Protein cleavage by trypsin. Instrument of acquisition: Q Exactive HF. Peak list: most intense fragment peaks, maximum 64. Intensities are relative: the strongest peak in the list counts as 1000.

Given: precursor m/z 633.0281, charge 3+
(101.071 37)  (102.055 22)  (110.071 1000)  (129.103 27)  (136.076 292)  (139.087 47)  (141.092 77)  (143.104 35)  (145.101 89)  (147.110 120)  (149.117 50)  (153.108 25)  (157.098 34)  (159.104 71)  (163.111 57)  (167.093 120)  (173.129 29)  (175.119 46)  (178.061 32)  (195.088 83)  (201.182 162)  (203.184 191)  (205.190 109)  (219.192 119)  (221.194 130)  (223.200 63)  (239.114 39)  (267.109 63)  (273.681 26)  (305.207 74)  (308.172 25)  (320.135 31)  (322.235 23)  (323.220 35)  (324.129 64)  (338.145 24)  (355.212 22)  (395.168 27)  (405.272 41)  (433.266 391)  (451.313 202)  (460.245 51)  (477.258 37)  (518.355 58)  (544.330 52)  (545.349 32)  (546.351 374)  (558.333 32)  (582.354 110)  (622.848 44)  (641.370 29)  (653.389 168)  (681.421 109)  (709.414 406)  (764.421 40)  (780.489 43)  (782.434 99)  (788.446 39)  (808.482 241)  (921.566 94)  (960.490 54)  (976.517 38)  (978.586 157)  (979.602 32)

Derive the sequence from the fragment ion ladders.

The uncharged mass of the precursor at m/z 633.0281 (3+) is 1896.062 Da.

y series (read from the C-terminus; start 19.018, water plus a proton):
y1 451.313: +432.295 = K(+304.21)
y2 582.354: +131.041 = M
y3 653.389: +71.035 = A
y4 782.434: +129.045 = E
y6 976.517: +194.083 = perhaps G + H (order unknown)
Going from the last y ion to the whole peptide (MH+): 920.55 = a gap, not read here

Start at 1.007 (a proton) and follow the b series from the N-terminus:
b1 433.266: +432.259 = Q with the terminal +304.21
b2 546.351: +113.085 = L/I
b3 709.414: +163.063 = Y
b4 808.482: +99.068 = V
b5 921.566: +113.084 = L/I
b6 978.586: +57.020 = G

The complement of y 782.434 lies 137.06 from b 978.586: H

Match = [+304.2054]-QLYVLGHEAMK[+304.2054], mass (calc.) = 1896.075 Da. The masses do not tell L from I, so that choice is not read from the ladders.

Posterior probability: 0.99
Explained peaks: 101.071: immonium Q | 102.055: immonium E | 110.071: immonium H | 136.076: immonium Y | 167.093: int(GH-CO) | 195.088: int(GH) | 239.114: int(HE-CO) | 267.109: int(HE) | 308.172: int(LGH) | 320.135: int(HEA-H2O) | 324.129: int(GHE) | 338.145: int(HEA) | 405.272: a1 | 433.266: b1 | 451.313: y1 | 460.245: y5^2 | 518.355: a2 | 546.351: b2 | 558.333: b7^2 | 582.354: y2 | 622.848: b8^2 | 653.389: y3 | 681.421: a3 | 709.414: b3 | 764.421: y4-H2O | 780.489: a4 | 782.434: y4 | 808.482: b4 | 921.566: b5 | 976.517: y6 | 978.586: b6